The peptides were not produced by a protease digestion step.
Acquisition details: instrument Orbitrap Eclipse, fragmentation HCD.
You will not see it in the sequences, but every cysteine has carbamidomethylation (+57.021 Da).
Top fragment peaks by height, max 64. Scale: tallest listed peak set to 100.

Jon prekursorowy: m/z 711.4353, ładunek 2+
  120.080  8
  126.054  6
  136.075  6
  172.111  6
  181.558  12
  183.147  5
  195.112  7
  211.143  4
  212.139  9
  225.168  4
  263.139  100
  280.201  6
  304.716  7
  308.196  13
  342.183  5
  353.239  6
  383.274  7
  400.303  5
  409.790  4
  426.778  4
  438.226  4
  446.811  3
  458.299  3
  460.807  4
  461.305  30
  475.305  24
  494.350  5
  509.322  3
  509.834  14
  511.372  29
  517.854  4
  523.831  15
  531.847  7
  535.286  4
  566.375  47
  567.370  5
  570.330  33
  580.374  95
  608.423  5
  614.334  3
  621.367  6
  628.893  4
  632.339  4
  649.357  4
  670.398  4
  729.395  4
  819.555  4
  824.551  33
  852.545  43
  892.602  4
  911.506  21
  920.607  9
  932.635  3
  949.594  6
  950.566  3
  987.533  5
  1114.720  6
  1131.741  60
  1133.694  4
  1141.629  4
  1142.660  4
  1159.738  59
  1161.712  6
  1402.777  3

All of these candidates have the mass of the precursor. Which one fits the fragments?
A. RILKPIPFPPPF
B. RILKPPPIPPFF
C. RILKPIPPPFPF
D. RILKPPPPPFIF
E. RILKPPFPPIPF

Option E, RILKPPFPPIPF. Matching the b and y ions to the spectrum gives 10 for A, 6 for B, 9 for C, 6 for D and 15 for E.

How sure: high
Marked peaks:
mz,ion
263.139,y2
570.330,y5
911.506,y8
383.274,b3
511.372,b4
608.423,b5
353.239,b6²⁺
852.545,b7
426.778,b7²⁺
949.594,b8
475.305,b8²⁺
523.831,b9²⁺
1159.738,b10
580.374,b10²⁺
628.893,b11²⁺
494.350,b4-NH3
824.551,a7
1131.741,a10
195.112,int PP
342.183,int PPF
120.080,imm(F)
Further peaks fit a co-eluting peptide: IPPPPPAPYGPGIFPPPPPQP/3 at m/z 710.72, with b2 211.143, b3 308.196, y5 535.286, y6 632.339, y7 729.395, b10 987.533